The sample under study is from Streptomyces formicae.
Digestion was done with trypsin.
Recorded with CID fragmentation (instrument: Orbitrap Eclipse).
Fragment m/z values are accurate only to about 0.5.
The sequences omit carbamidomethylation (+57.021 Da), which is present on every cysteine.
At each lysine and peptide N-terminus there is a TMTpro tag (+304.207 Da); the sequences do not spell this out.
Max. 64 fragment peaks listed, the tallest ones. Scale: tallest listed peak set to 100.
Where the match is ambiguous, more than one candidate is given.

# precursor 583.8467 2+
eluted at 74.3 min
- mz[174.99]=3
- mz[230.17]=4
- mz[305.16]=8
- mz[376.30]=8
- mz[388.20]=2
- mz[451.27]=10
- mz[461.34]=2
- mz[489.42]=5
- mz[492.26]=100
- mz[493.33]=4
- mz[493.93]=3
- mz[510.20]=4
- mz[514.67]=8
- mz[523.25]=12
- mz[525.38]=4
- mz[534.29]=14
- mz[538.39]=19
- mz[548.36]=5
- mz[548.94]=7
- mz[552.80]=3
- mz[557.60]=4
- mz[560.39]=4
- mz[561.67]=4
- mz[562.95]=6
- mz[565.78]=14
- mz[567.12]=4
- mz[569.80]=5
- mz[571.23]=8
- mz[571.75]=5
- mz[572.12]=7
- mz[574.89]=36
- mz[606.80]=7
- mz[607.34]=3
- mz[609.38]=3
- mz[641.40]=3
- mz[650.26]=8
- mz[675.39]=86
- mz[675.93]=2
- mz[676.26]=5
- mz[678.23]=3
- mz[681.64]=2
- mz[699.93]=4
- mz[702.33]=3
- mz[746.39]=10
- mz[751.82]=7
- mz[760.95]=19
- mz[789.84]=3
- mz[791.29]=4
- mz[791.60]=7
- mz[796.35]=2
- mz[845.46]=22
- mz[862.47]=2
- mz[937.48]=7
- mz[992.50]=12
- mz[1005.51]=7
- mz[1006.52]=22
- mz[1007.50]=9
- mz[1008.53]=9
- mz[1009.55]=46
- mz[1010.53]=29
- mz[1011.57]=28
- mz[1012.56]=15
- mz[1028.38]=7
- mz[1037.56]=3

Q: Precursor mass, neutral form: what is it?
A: By the relation M = (m/z − 1.00728) × 2, M is 1165.679 Da.

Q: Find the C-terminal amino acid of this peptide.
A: Arginine (R)

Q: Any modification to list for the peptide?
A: Modifications to report: none.

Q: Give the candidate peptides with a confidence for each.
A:
* ALADAVFR - 0.99

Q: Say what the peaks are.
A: 174.99 [y1], 305.16 [y2-17], 376.30 [b1], 461.34 [a2], 489.42 [b2], 492.26 [y4], 493.33 [y4 iso1], 560.39 [b3], 574.89 [parent-18(2+)], 607.34 [y5], 675.39 [b4], 678.23 [y6], 746.39 [b5], 845.46 [b6], 992.50 [b7]

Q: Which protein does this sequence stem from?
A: Uncharacterized protein (KY5_2592, A0A291Q758), residues 47 to 54.

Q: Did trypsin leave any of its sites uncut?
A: No, none.

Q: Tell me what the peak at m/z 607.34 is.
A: Identity of m/z 607.34: y5 - the last 5 residues (DAVFR), charge 1+.

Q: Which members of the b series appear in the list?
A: b1, b2, b3, b4, b5, b6 and b7.